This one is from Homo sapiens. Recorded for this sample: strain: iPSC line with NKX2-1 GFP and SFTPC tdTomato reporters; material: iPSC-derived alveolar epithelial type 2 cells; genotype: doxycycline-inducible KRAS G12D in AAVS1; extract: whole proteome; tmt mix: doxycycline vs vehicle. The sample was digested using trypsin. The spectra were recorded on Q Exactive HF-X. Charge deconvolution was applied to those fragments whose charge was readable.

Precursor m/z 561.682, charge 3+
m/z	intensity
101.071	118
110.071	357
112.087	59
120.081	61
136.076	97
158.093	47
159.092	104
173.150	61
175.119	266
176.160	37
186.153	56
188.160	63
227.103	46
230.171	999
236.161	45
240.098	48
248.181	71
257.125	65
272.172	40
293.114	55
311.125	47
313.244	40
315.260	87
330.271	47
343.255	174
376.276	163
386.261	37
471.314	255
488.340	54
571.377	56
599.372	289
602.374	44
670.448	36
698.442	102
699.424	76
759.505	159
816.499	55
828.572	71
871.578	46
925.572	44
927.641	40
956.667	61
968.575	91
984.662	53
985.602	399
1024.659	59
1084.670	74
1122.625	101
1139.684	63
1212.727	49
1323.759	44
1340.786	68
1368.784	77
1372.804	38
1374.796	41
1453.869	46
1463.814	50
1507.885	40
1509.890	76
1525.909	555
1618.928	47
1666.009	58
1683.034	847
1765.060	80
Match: [TMT6plex]-LQQVPELK[TMT6plex]NR
Posterior probability: 0.99
Theoretical neutral mass: 1682.0245 Da; Share of listed intensity explained: 55%; Protein match: TBC1 domain family member 17 (TBC1D17, Q9HA65); Residues: 296-305; Protein's organism: Homo sapiens; Observed mass: 1682.024 Da; Stretches of unproven order: P5-E6, L7-N9
Fragment ions:
101.071	118	Imm-Q
110.071	357	?
112.087	59	Imm-R-NH3
120.081	61	?
136.076	97	?
158.093	47	y1-NH3
159.092	104	?
173.150	61	?
175.119	266	y1
176.160	37	?
186.153	56	?
188.160	63	?
227.103	46	?
230.171	999	intact tag
236.161	45	?
240.098	48	?
248.181	71	?
257.125	65	?
272.172	40	?
293.114	55	?
311.125	47	?
313.244	40	?
315.260	87	a1
330.271	47	?
343.255	174	b1
376.276	163	?
386.261	37	?
471.314	255	b2
488.340	54	?
571.377	56	a3
599.372	289	b3
602.374	44	?
670.448	36	a4
698.442	102	b4
699.424	76	?
759.505	159	y4
816.499	55	?
828.572	71	?
871.578	46	?
925.572	44	?
927.641	40	?
956.667	61	?
968.575	91	y6-NH3
984.662	53	?
985.602	399	y6
1024.659	59	?
1084.670	74	y7
1122.625	101	?
1139.684	63	?
1212.727	49	y8
1323.759	44	y9-NH3
1340.786	68	y9
1368.784	77	?
1372.804	38	?
1374.796	41	?
1453.869	46	?
1463.814	50	?
1507.885	40	?
1509.890	76	?
1525.909	555	?
1618.928	47	?
1666.009	58	?
1683.034	847	parent
1765.060	80	?